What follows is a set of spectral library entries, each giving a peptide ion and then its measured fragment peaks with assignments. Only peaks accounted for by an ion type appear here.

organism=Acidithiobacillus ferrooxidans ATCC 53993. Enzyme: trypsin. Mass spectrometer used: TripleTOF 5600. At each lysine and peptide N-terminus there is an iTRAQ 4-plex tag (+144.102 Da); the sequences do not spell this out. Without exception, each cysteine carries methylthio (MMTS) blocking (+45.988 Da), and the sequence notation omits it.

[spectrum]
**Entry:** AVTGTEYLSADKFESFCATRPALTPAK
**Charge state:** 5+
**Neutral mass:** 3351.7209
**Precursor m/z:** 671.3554
#mass/charge|relative abundance|ion
120.081|212|imm(F)
136.075|569|imm(Y)
188.150|137|a1
216.145|399|b1
287.216|183|a2
291.213|635|y1
315.215|453|b2
362.250|356|y2
388.262|210|a3
398.253|217|b3-H2O
416.264|337|b3
459.307|657|y3
473.284|294|b4
556.319|574|b5-H2O
560.346|150|y4
574.325|342|b5
673.439|130|y5
685.369|397|b6-H2O
703.376|999|b6
832.434|92|y14-H2O^2
841.537|112|y7
866.447|303|b7
935.487|114|b15-H2O^2
979.528|115|b8
1552.823|127|y13
2287.152|134|y18
2374.221|388|y19
2487.306|99|y20
Probability correct: 0.99

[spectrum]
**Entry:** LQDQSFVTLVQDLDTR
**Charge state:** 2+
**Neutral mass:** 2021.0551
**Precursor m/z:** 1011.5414
#mass/charge|relative abundance|ion
145.110|226|tag ion
230.196|255|a1
258.191|230|b1
259.138|202|y2-NH3
276.172|756|y2
386.247|288|b2
501.285|743|b3
504.279|456|y4
629.332|558|b4
688.359|230|y12-H2O^2
698.364|411|b5-H2O
716.361|423|b5
730.348|198|y6-NH3
845.429|605|b6-H2O
846.400|238|b6-NH3
863.445|341|b6
1060.550|999|y9
1159.619|550|y10
1306.697|468|y11
1393.734|567|y12
1504.765|220|y13-NH3
1521.798|546|y13
1636.831|525|y14
1746.873|259|b14
1764.879|410|y15
Probability correct: 0.99

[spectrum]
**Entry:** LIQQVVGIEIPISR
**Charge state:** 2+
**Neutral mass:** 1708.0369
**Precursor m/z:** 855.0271
#mass/charge|relative abundance|ion
258.195|565|b1
300.156|146|internal GIE
371.273|423|b2
399.222|228|internal VGIE
455.258|343|y4-NH3
472.292|470|y4
499.343|455|b3
585.375|527|y5
627.388|999|b4
714.425|254|y6
726.465|528|b5
825.530|427|b6
827.502|420|y7
867.481|160|y8-NH3
884.521|825|y8
983.579|944|y9
1082.663|852|y10
1210.709|704|y11
1321.741|360|y12-NH3
1451.858|794|y13
1709.053|964|precursor
Probability correct: 0.99

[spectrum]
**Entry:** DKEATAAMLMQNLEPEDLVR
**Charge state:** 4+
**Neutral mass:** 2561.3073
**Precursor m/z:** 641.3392
#mass/charge|relative abundance|ion
104.054|152|imm(M)
145.109|121|tag ion
331.194|114|b3^2
387.268|205|y3
417.235|203|b5^2
455.218|161|internal PEDL
502.294|324|y4
610.336|162|b9^2
631.348|281|y5
661.369|158|b3
711.369|104|y6-NH3
728.391|999|y6
732.415|278|b4
815.445|96|b5-H2O
816.428|96|b5-NH3
833.461|234|b5
839.427|119|y7-H2O
857.442|282|y7
886.487|103|b6-H2O
904.503|276|b6
970.534|150|y8
975.530|793|b7
1106.578|238|b8
1219.669|163|b9
Probability correct: 0.99

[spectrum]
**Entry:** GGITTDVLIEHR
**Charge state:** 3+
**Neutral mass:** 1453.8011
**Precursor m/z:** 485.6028
#mass/charge|relative abundance|ion
110.072|352|imm(H)
175.120|232|y1
202.133|89|b1
231.157|94|a2
249.100|115|internal EH-H2O
259.154|417|b2
267.110|138|internal EH
295.152|212|y2-NH3
312.178|470|y2
344.243|515|a3
372.238|534|b3
380.196|87|internal IEH
424.191|95|y3-NH3
441.220|301|y3
455.278|255|b4-H2O
473.288|202|b4
537.283|72|y4-NH3
554.300|513|y4
556.315|183|b5-H2O
574.342|77|b5
667.387|409|y5
671.348|167|b6-H2O
689.353|999|b6
766.448|103|y6
770.413|30|b7-H2O
788.436|73|b7
881.482|82|y7
Probability correct: 0.99

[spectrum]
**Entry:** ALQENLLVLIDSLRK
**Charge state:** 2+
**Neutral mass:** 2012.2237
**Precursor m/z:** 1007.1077
#mass/charge|relative abundance|ion
216.143|356|b1
291.212|356|y1
329.231|349|b2
457.284|633|b3
558.335|210|a4
586.322|735|b4
630.388|352|y4-NH3
647.422|780|y4
672.372|233|a5
700.373|777|b5
762.445|258|y5
813.453|999|b6
875.532|324|y6
926.529|475|b7
988.614|573|y7
1025.607|498|b8
1087.678|537|y8
1200.784|498|y9
1313.850|376|y10
1427.891|608|y11
1556.934|473|y12
1684.995|364|y13
1798.085|249|y14
Probability correct: 0.99